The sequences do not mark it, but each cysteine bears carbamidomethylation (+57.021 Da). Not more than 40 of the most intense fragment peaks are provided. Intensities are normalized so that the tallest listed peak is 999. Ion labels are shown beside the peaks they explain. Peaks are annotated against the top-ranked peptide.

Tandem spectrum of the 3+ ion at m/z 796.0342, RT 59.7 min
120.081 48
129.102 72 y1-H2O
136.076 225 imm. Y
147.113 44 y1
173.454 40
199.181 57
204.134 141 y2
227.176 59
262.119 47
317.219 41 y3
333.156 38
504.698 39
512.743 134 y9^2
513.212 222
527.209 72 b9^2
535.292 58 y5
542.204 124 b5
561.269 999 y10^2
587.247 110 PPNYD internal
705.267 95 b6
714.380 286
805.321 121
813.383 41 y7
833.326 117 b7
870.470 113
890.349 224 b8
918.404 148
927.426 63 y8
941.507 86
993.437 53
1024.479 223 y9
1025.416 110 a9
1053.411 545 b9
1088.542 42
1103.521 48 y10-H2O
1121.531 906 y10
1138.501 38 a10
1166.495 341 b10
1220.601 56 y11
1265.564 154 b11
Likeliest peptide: MDSHAYQGYIVPPNYDSMIGK (99%)
Mass error: +1.6 ppm | Share of listed intensity explained: 78% | Cleavages seen: 14 of 20 | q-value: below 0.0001 | Protein: Biotin carboxylase (accC, A0AA86AR07) | Residues: 367-387

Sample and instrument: Species listed for the study: Sulfurospirillum multivorans and Sulfurospirillum cavolei NBRC 109482. Experimental condition: material: cells; extract: crude extract, short SDS gel cleanup. Protein digestion was performed with trypsin. The measurements used Orbitrap Fusion as the mass spectrometer and HCD for fragmentation.